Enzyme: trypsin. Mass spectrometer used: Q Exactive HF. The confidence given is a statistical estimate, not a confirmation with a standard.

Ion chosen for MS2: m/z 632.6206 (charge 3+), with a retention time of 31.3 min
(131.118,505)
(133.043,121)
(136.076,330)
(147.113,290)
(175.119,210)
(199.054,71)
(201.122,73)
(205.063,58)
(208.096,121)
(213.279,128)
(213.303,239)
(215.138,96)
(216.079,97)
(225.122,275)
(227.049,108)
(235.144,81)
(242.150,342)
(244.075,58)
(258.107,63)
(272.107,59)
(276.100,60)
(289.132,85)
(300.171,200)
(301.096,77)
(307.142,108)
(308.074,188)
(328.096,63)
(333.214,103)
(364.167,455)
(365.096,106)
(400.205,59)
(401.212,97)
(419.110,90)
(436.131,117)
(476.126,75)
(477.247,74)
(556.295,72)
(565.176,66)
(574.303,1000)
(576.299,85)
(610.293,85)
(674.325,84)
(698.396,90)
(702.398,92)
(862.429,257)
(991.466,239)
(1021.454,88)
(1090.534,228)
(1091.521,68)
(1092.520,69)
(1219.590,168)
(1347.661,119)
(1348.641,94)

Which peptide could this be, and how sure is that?
LQC[Carbamidomethyl]M[Oxidation]GAEVEC[Carbamidomethyl]KPIGC[Carbamidomethyl]K
Confidence: near certain, 99%
Competing matches: -

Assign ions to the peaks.
133.043 → immonium C(cam)
147.113 → y1
205.063 → internal M[Oxidation]G
225.122 → b2-NH3
242.150 → b2
258.107 → internal GAE
276.100 → internal M[Oxidation]GA
289.132 → y2-H2O
307.142 → y2
308.074 → internal C[Carbamidomethyl]M[Oxidation]
364.167 → y3
365.096 → internal C[Carbamidomethyl]M[Oxidation]G
436.131 → internal QC[Carbamidomethyl]M[Oxidation]
477.247 → y4
574.303 → y5
610.293 → y10++
674.325 → y12++
702.398 → y6
862.429 → y7
991.466 → y8
1090.534 → y9
1219.590 → y10
1347.661 → y12